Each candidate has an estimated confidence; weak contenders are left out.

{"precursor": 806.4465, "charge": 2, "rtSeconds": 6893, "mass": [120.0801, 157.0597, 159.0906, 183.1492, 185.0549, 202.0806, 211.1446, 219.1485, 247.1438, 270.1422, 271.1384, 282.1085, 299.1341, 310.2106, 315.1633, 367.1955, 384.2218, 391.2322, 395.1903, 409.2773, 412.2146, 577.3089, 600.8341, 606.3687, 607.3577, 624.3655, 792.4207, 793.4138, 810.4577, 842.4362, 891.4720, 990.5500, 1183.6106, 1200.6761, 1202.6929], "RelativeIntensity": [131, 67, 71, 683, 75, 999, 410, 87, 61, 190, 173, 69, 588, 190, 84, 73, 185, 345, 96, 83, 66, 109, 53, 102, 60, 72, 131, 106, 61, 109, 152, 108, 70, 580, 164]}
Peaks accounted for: immonium F (120.0801), immonium W (159.0906), internal PL-CO (183.1492), b2-NH3 (185.0549), b2 (202.0806), internal PL (211.1446), a3 (271.1384), b3-NH3 (282.1085), b3 (299.1341), internal PLV (310.2106), internal VNT (315.1633), a4 (384.2218), y3 (391.2322), b4-NH3 (395.1903), internal PLVV (409.2773), b4 (412.2146), y4 (577.3089), y10++ (600.8341), internal PLVVNT (624.3655), y7 (891.4720), y8 (990.5500), y10 (1200.6761)
Candidate peptides:
#1 SNPLPLVVNTWPFK (confidence 99%)
Molecular formula: C78H118N18O19
Calculated mass: 1610.8821 Da
Precursor error: -2.2 ppm
Explained intensity: 81%
Bond coverage: 7 of 13
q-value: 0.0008
Species: Rattus norvegicus
Observed mass: 1610.878 Da

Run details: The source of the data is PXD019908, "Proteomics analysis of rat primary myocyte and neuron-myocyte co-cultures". Biological source: Rattus norvegicus. Protease used: trypsin. What were the spectra measured on? Q Exactive.